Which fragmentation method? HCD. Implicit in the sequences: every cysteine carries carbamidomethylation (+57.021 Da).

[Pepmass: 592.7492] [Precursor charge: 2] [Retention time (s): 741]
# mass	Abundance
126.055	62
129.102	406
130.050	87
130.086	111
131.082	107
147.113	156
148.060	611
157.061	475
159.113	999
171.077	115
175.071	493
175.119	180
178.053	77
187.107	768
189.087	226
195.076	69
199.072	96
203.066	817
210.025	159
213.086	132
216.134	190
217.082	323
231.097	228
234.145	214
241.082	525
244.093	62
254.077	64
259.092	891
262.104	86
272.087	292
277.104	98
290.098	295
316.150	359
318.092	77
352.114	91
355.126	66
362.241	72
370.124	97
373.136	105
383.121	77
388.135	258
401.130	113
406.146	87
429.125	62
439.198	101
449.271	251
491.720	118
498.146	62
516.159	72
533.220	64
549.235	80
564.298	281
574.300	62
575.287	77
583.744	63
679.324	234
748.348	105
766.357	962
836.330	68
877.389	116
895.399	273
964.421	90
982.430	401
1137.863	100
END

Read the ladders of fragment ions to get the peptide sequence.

A precursor at m/z 592.7492 with charge 2+ means a neutral mass of 1183.484 Da.

y series (read from the C-terminus; start 19.018, water plus a proton):
y1 147.113: +128.095 = K
y2 234.145: +87.032 = S
y3 362.241: +128.096 = K
y4 449.271: +87.030 = S
y5 564.298: +115.027 = D
y6 679.324: +115.026 = D
y7 766.357: +87.033 = S
y8 895.399: +129.042 = E
y9 982.430: +87.031 = S
Taking the last y ion from MH+ leaves 202.06 = possibly A + M, or D + S (order not shown)

b series | from N-terminus | start H+ (1.007):
b2 203.066: +202.059 = possibly A + M, or D + S (order not shown)
b3 290.098: +87.032 = S

Sequence with mass gaps: (202.059 Da)SESDDSKSK.

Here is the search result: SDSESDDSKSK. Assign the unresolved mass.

202.059: SD, 202.059 by calculation
Calculated mass 1183.484 Da; observed 1183.484 Da.

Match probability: 99%
Marked peaks: 766.357 = y7; 203.066 = b2; 175.071 = a2; 129.102 = y1-H2O; 982.430 = y9; 217.082 = int. SE; 290.098 = b3; 272.087 = b3-H2O; 564.298 = y5; 895.399 = y8; 449.271 = y4; 679.324 = y6; 189.087 = int. SE-CO; 234.145 = y2; 216.134 = y2-H2O; 147.113 = y1; 491.720 = y9²⁺; 877.389 = y8-H2O; 401.130 = b4-H2O; 130.086 = y1-NH3; 748.348 = y7-H2O; 439.198 = y8-H2O²⁺; 199.072 = int. SE-H2O; 964.421 = y9-H2O; 262.104 = a3; 549.235 = y10²⁺; 318.092 = int. SDD; 362.241 = y3; 583.744 = precursor-H2O²⁺